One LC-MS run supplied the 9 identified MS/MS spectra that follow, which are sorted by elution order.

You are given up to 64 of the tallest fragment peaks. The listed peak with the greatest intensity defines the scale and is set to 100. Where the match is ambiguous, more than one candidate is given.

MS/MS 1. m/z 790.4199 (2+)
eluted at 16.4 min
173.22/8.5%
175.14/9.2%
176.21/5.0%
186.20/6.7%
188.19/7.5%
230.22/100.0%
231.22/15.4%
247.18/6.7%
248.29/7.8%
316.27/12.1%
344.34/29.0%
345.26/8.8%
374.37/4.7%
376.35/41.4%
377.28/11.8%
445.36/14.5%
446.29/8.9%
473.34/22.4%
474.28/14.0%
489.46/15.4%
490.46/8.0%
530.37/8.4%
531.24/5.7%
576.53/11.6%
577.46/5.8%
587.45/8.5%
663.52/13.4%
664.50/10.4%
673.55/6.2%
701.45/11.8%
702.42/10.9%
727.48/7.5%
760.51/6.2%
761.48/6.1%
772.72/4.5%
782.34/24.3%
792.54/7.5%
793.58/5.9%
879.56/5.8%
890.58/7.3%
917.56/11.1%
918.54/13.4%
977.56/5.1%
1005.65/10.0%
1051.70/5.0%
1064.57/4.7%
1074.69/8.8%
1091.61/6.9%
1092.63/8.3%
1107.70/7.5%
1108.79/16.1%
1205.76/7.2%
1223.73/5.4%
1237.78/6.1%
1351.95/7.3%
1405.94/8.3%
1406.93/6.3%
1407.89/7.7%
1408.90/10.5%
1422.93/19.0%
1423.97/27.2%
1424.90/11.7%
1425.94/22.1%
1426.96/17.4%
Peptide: (tmt)-NEGGNSESSLK(tmt)
Confidence in the match: near certain
Peak labels:
m/z 316.27: a1
m/z 344.34: b1
m/z 376.35: y1
m/z 377.28: y1 isotope
m/z 445.36: a2
m/z 473.34: b2
m/z 489.46: y2
m/z 530.37: b3
m/z 576.53: y3
m/z 577.46: y3 isotope
m/z 587.45: b4
m/z 663.52: y4
m/z 701.45: b5
m/z 760.51: a6
m/z 792.54: y5
m/z 879.56: y6
m/z 917.56: b7
m/z 1091.61: b9
m/z 1107.70: y9

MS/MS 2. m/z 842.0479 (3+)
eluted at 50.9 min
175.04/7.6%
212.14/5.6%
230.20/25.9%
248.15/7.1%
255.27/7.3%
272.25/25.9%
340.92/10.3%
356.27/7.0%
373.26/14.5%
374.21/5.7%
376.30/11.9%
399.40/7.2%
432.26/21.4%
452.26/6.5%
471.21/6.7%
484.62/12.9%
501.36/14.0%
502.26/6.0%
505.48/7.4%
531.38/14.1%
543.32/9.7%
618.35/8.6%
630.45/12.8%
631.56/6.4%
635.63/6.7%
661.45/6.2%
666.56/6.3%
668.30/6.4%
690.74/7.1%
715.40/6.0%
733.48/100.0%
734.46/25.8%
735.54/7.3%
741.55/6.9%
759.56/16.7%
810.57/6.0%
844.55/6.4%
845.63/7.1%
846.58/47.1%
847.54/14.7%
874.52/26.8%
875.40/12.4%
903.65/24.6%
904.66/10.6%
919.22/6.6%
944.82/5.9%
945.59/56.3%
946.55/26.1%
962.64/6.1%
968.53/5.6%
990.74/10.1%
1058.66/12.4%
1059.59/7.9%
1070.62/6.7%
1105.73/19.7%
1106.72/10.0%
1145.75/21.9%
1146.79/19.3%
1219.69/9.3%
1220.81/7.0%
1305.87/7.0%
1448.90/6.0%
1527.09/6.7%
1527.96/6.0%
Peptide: (tmt)-SDVSDIGSDNC(cam)SLADEEQTPR
Confidence in the match: near certain
Peak labels:
m/z 255.27: y2-17
m/z 272.25: y2
m/z 356.27: y3-17
m/z 373.26: y3
m/z 432.26: b2
m/z 501.36: y4
m/z 502.26: y4 isotope
m/z 531.38: b3
m/z 618.35: b4
m/z 630.45: y5
m/z 631.56: y5 isotope
m/z 715.40: b5-18
m/z 733.48: b5
m/z 734.46: b5 isotope
m/z 741.55: y6-18
m/z 759.56: y6
m/z 846.58: b6
m/z 847.54: b6 isotope
m/z 874.52: y7
m/z 875.40: y7 isotope
m/z 903.65: b7
m/z 904.66: b7 isotope
m/z 945.59: y8
m/z 946.55: y8 isotope
m/z 962.64: a8
m/z 990.74: b8
m/z 1058.66: y9
m/z 1059.59: y9 isotope
m/z 1105.73: b9
m/z 1106.72: b9 isotope
m/z 1145.75: y10
m/z 1146.79: y10 isotope
m/z 1219.69: b10
m/z 1220.81: b10 isotope

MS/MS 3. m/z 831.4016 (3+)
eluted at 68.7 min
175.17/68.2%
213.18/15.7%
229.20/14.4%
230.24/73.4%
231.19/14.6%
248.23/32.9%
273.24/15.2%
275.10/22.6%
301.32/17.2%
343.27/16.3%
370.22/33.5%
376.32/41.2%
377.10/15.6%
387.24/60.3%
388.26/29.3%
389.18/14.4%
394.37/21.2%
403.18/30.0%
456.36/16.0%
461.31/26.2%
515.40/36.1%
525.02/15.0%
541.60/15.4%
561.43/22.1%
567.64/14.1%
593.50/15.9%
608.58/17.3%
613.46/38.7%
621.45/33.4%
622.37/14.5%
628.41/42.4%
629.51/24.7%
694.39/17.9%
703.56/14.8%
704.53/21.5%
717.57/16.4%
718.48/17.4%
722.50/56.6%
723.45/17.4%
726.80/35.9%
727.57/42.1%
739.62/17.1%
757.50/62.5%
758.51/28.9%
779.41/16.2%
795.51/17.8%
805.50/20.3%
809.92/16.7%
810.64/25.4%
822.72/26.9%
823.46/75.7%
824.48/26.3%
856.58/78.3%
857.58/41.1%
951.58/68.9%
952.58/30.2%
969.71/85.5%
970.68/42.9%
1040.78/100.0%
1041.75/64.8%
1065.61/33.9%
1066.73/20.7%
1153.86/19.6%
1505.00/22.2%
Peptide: (tmt)-AC(cam)C(cam)TTQNC(cam)NLALVELQPDR
Confidence in the match: near certain
Peak labels:
m/z 175.17: y1
m/z 273.24: y2-17
m/z 301.32: b1
m/z 387.24: y3
m/z 461.31: b2
m/z 515.40: y4
m/z 593.50: a3
m/z 621.45: b3
m/z 622.37: b3 isotope
m/z 628.41: y5
m/z 704.53: b4-18
m/z 722.50: b4
m/z 723.45: b4 isotope
m/z 726.80: b10^2+
m/z 757.50: y6
m/z 758.51: y6 isotope
m/z 795.51: a5
m/z 805.50: b5-18
m/z 809.92: b12-18^2+
m/z 823.46: b5
m/z 824.48: b5 isotope
m/z 856.58: y7
m/z 857.58: y7 isotope
m/z 951.58: b6
m/z 952.58: b6 isotope
m/z 969.71: y8
m/z 970.68: y8 isotope
m/z 1040.78: y9
m/z 1041.75: y9 isotope
m/z 1065.61: b7
m/z 1066.73: b7 isotope
m/z 1153.86: y10

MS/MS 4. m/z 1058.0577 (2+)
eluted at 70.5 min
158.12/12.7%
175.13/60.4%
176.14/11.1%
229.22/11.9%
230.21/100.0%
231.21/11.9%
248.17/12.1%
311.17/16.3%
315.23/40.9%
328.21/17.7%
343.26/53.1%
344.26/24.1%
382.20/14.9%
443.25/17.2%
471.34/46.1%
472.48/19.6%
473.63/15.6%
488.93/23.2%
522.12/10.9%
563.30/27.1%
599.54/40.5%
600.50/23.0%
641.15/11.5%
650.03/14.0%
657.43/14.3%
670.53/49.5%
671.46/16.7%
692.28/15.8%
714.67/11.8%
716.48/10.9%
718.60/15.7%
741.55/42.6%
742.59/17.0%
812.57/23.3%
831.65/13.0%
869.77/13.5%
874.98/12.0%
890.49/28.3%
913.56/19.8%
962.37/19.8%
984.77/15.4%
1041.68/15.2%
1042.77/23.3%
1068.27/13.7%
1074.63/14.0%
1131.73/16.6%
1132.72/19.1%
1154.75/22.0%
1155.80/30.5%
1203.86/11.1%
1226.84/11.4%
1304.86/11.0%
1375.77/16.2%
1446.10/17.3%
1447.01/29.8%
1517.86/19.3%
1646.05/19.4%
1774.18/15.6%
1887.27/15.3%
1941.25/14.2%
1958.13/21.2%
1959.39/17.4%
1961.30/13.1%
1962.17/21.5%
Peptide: (tmt)-IQQAAATAGLAPTELC(cam)DR
Confidence in the match: near certain
Peak labels:
m/z 158.12: y1-17
m/z 175.13: y1
m/z 315.23: a1
m/z 343.26: b1
m/z 443.25: a2
m/z 471.34: b2
m/z 472.48: b2 isotope
m/z 563.30: y4
m/z 599.54: b3
m/z 670.53: b4
m/z 671.46: b4 isotope
m/z 692.28: y5
m/z 741.55: b5
m/z 742.59: b5 isotope
m/z 812.57: b6
m/z 890.49: y7
m/z 913.56: b7
m/z 984.77: b8
m/z 1041.68: b9
m/z 1074.63: y9
m/z 1131.73: y10
m/z 1154.75: b10
m/z 1304.86: b12-18

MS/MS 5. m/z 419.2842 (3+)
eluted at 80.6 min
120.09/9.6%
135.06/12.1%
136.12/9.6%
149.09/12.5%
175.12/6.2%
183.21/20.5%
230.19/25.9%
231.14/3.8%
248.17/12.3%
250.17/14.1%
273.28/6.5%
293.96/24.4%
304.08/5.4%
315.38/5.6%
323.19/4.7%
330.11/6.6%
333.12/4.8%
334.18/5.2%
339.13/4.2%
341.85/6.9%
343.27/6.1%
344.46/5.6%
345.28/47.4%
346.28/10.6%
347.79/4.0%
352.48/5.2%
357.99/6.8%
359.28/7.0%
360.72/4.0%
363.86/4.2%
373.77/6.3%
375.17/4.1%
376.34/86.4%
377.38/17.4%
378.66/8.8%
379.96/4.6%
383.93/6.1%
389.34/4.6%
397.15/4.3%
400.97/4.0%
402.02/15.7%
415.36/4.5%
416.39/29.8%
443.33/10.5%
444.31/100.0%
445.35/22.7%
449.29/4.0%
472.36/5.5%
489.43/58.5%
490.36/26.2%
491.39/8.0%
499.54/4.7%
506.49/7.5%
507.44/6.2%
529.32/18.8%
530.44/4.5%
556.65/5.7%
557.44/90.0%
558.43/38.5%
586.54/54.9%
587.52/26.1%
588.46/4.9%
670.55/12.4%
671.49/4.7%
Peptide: (tmt)-DVLLPLK(tmt)
Confidence in the match: near certain
Peak labels:
m/z 293.96: y3^2+
m/z 345.28: b1
m/z 359.28: y1-17
m/z 376.34: y1
m/z 377.38: y1 isotope
m/z 416.39: a2
m/z 444.31: b2
m/z 445.35: b2 isotope
m/z 472.36: y2-17
m/z 489.43: y2
m/z 490.36: y2 isotope
m/z 557.44: b3
m/z 558.43: b3 isotope
m/z 586.54: y3
m/z 587.52: y3 isotope
m/z 670.55: b4
m/z 671.49: b4 isotope

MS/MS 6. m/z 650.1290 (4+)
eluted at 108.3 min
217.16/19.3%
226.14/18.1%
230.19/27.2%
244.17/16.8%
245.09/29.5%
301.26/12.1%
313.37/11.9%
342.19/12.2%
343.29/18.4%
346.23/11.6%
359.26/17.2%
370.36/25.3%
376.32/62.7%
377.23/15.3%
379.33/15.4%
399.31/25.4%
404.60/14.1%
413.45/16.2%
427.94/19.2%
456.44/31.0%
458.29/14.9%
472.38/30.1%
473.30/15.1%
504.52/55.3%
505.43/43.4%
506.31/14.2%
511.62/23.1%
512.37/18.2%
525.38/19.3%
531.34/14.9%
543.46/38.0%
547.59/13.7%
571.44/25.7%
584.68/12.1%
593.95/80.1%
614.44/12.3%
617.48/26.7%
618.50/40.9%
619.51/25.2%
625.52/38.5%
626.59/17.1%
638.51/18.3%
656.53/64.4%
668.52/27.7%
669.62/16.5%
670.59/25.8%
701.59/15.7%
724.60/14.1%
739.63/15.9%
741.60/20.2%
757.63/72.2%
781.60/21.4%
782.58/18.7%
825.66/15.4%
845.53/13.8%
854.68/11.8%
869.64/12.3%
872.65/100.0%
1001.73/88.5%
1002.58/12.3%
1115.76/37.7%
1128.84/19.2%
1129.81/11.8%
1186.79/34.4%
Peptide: (tmt)-APLNVTNTAGTSLPSVDLLQK(tmt)
Confidence in the match: near certain
Peak labels:
m/z 301.26: b1
m/z 370.36: a2
m/z 376.32: y1
m/z 377.23: y1 isotope
m/z 504.52: y2
m/z 511.62: b3
m/z 617.48: y3
m/z 625.52: b4
m/z 626.59: b4 isotope
m/z 724.60: b5
m/z 825.66: b6
m/z 845.53: y5
m/z 1128.84: y8
m/z 1129.81: y8 isotope

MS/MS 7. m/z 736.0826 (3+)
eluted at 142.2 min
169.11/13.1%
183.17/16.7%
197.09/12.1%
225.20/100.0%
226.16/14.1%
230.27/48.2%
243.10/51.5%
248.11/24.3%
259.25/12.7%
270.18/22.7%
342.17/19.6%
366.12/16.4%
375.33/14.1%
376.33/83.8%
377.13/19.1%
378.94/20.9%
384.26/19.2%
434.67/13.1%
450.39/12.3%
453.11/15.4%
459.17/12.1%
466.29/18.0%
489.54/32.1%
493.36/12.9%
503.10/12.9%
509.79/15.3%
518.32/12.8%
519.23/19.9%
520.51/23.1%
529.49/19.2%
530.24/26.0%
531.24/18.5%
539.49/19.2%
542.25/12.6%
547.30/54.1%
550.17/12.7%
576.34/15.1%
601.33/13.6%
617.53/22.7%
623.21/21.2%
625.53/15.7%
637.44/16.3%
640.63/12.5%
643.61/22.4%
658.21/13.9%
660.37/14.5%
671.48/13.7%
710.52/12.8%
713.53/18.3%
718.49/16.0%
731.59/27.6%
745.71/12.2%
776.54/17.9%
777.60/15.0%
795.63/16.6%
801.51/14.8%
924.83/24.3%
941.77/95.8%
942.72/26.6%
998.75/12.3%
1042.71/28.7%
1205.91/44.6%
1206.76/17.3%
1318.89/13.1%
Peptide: (ac)-SLVPATNYIYTPLNQLK(tmt)
Confidence in the match: near certain
Peak labels:
m/z 225.20: b2-18
m/z 243.10: b2
m/z 342.17: b3
m/z 376.33: y1
m/z 377.13: y1 isotope
m/z 489.54: y2
m/z 617.53: y3
m/z 660.37: y9^2+
m/z 713.53: y4-18
m/z 731.59: y4
m/z 795.63: b14^2+
m/z 941.77: y6
m/z 942.72: y6 isotope
m/z 1042.71: y7
m/z 1205.91: y8
m/z 1206.76: y8 isotope
m/z 1318.89: y9

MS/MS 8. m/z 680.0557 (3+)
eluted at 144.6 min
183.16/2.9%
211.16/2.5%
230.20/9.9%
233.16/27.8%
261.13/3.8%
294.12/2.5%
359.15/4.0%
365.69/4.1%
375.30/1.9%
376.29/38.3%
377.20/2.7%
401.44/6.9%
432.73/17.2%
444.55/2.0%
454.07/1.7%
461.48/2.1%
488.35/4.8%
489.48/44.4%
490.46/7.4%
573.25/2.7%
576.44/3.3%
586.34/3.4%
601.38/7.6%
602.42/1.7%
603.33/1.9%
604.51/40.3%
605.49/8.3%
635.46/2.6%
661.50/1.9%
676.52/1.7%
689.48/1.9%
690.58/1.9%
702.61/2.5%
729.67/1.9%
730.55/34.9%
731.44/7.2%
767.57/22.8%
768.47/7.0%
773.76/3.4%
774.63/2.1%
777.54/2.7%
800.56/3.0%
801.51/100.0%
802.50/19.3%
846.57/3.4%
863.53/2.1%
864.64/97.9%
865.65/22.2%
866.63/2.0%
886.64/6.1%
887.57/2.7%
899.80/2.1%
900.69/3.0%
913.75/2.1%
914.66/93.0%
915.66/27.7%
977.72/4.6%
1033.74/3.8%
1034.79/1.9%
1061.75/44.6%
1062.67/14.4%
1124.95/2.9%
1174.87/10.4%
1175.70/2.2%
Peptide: (tmt)-EELEALFLPYDLK(tmt)
Confidence in the match: near certain
Peak labels:
m/z 376.29: y1
m/z 377.20: y1 isotope
m/z 432.73: y5^2+
m/z 488.35: b2
m/z 489.48: y2
m/z 490.46: y2 isotope
m/z 601.38: b3
m/z 602.42: b3 isotope
m/z 604.51: y3
m/z 605.49: y3 isotope
m/z 730.55: b4
m/z 731.44: b4 isotope
m/z 767.57: y4
m/z 768.47: y4 isotope
m/z 801.51: b5
m/z 802.50: b5 isotope
m/z 846.57: y5-18
m/z 864.64: y5
m/z 865.65: y5 isotope
m/z 914.66: b6
m/z 915.66: b6 isotope
m/z 977.72: y6
m/z 1061.75: b7
m/z 1062.67: b7 isotope
m/z 1174.87: b8
m/z 1175.70: b8 isotope

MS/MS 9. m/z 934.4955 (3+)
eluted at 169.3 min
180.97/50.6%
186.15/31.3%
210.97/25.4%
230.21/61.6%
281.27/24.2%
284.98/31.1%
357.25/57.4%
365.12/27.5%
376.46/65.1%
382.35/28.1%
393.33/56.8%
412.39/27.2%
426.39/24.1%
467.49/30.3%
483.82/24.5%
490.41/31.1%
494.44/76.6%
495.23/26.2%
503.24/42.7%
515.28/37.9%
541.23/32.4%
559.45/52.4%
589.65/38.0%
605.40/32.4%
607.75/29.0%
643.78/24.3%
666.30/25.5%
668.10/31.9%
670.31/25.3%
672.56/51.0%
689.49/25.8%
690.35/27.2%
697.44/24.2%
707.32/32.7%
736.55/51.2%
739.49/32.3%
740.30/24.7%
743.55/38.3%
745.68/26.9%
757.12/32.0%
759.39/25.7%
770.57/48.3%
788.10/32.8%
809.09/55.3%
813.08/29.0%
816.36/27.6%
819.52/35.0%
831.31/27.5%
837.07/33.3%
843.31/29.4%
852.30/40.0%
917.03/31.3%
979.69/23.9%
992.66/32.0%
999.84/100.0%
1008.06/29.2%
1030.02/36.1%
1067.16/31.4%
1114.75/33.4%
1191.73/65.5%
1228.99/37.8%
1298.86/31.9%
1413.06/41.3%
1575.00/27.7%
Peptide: (tmt)-YPDMPTAADVVNALDQQALASILR
Confidence in the match: near certain
Peak labels:
m/z 393.33: b1
m/z 490.41: b2
m/z 559.45: y5
m/z 605.40: b3
m/z 672.56: y6
m/z 707.32: y13^2+
m/z 736.55: b4
m/z 743.55: y7
m/z 788.10: b13^2+
m/z 999.84: y9
m/z 1030.02: b17^2+
m/z 1114.75: y10
m/z 1191.73: b9
m/z 1298.86: y12
m/z 1575.00: b13

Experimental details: The origin of the sample is Homo sapiens. The protease here was trypsin. Recorded with HCD fragmentation (instrument: Orbitrap Fusion). Fragment masses are of low resolution, good to about 0.5 m/z.